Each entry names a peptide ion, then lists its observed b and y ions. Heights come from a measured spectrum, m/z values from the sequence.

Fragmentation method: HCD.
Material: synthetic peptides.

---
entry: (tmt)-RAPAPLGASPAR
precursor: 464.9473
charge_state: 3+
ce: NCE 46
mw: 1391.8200
mz_values: [172.108, 175.119, 193.639, 215.624, 229.158, 246.156, 277.684, 313.203, 343.209, 361.729, 384.722, 386.271, 418.271, 430.241, 446.782, 457.308, 482.301, 501.278, 525.817, 554.361, 558.299, 625.398, 671.383, 722.451, 768.436, 835.535, 839.473, 892.557, 936.526, 963.594, 1007.563, 1050.626]
intensity_values: [60, 999, 709, 10, 190, 60, 240, 320, 280, 400, 20, 260, 160, 170, 569, 90, 210, 150, 90, 140, 939, 310, 500, 20, 280, 20, 60, 110, 90, 20, 40, 10]
ann: ["y3++", "y1+", "b1++", "y4++", "b2++", "y2+", "b3++", "b4++", "y3+", "b5++", "y8++", "b1+", "b6++", "y4+", "b7++", "b2+", "b8++", "y5+", "b9++", "b3+", "y6+", "b4+", "y7+", "b5+", "y8+", "b6+", "y9+", "b7+", "y10+", "b8+", "y11+", "b9+"]

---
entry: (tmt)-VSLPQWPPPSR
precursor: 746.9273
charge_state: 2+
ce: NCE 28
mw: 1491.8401
mz_values: [175.119, 329.239, 359.204, 416.271, 456.257, 529.355, 553.309, 739.389, 754.466, 867.447, 940.545, 964.500, 1037.598, 1077.584, 1164.616, 1318.736]
intensity_values: [220, 769, 50, 549, 230, 999, 879, 190, 450, 40, 549, 789, 40, 100, 340, 30]
ann: ["y1+", "b1+", "y3+", "b2+", "y4+", "b3+", "y5+", "y6+", "b5+", "y7+", "b6+", "y8+", "b7+", "y9+", "y10+", "b10+"]

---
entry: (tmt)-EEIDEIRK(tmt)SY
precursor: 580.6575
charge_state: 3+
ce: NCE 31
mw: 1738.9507
mz_values: [182.081, 269.113, 359.213, 391.740, 448.282, 488.255, 512.803, 557.801, 570.317, 601.339, 626.371, 626.859, 691.380, 716.366, 845.409, 958.493]
intensity_values: [40, 20, 40, 20, 999, 140, 799, 60, 20, 80, 130, 110, 100, 719, 629, 20]
ann: ["y1+", "y2+", "b1+", "y4++", "y5++", "b2+", "y6++", "b7++", "y7++", "b3+", "y3+", "y8++", "y9++", "b4+", "b5+", "b6+"]

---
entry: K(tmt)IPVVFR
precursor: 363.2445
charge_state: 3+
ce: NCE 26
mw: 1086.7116
mz_values: [175.119, 236.178, 284.705, 309.192, 322.187, 334.239, 421.256, 471.349, 520.324, 617.377]
intensity_values: [150, 40, 350, 440, 220, 200, 999, 440, 380, 310]
ann: ["y1+", "b2++", "b3++", "y5++", "y2+", "b4++", "y3+", "b2+", "y4+", "y5+"]

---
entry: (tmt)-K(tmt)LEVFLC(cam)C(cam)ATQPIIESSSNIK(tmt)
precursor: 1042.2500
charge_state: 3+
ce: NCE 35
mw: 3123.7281
mz_values: [294.218, 376.276, 415.281, 464.815, 489.360, 538.349, 587.428, 594.891, 603.403, 658.885, 674.907, 690.435, 700.512, 754.922, 777.467, 790.441, 829.555, 840.965, 864.499, 904.994, 928.623, 993.541, 1010.062, 1075.692, 1106.625, 1188.776, 1219.710, 1316.762, 1348.806, 1444.821, 1508.837, 1545.869, 1579.874, 1680.922, 1808.980]
intensity_values: [30, 559, 240, 270, 170, 619, 140, 430, 180, 30, 370, 210, 70, 340, 260, 330, 260, 320, 509, 250, 290, 500, 40, 380, 430, 330, 130, 999, 140, 60, 70, 50, 100, 70, 90]
ann: ["b1++", "y1+", "b3++", "b4++", "y2+", "b5++", "b1+", "b6++", "y3+", "y10++", "b7++", "y4+", "b2+", "b8++", "y5+", "b9++", "b3+", "b10++", "y6+", "b11++", "b4+", "y7+", "b13++", "b5+", "y8+", "b6+", "y9+", "y10+", "b7+", "y11+", "b8+", "y12+", "b9+", "b10+", "b11+"]

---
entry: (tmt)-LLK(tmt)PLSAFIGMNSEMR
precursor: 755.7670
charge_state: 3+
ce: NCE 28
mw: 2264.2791
mz_values: [175.119, 306.159, 343.254, 407.302, 456.338, 512.370, 555.886, 591.405, 664.939, 721.481, 749.992, 767.317, 813.596, 815.512, 824.339, 872.533, 905.481, 937.423, 962.023, 980.571, 1084.491, 1155.529, 1242.561, 1452.697]
intensity_values: [120, 639, 180, 999, 110, 440, 250, 490, 679, 739, 290, 110, 90, 180, 589, 130, 180, 200, 240, 749, 160, 100, 180, 280]
ann: ["y1+", "y2+", "b1+", "b3++", "b2+", "b5++", "b6++", "b7++", "b8++", "b9++", "b10++", "y6+", "b3+", "b11++", "y7+", "b12++", "y14++", "y8+", "y15++", "b14++", "y9+", "y10+", "y11+", "y13+"]

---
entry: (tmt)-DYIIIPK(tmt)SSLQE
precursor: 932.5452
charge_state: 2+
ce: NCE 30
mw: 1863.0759
mz_values: [276.119, 345.197, 508.260, 621.345, 651.415, 694.931, 734.429, 738.447, 794.989, 847.513, 859.019, 920.525, 1017.578, 1130.662, 1243.746, 1356.830, 1519.893]
intensity_values: [20, 659, 320, 480, 150, 120, 639, 170, 290, 689, 460, 30, 999, 260, 180, 70, 150]
ann: ["y2+", "b1+", "b2+", "b3+", "b7++", "b8++", "b4+", "b9++", "b10++", "b5+", "b11++", "y6+", "y7+", "y8+", "y9+", "y10+", "y11+"]

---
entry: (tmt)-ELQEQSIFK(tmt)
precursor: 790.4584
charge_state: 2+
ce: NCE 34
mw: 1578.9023
mz_values: [359.213, 376.276, 472.297, 523.344, 600.355, 636.428, 723.460, 729.398, 851.519, 857.457, 944.489, 980.561, 1057.573, 1108.620, 1204.641, 1221.704]
intensity_values: [999, 692, 487, 717, 487, 230, 384, 435, 230, 256, 282, 205, 179, 128, 102, 128]
ann: ["b1+", "y1+", "b2+", "y2+", "b3+", "y3+", "y4+", "b4+", "y5+", "b5+", "b6+", "y6+", "b7+", "y7+", "b8+", "y8+"]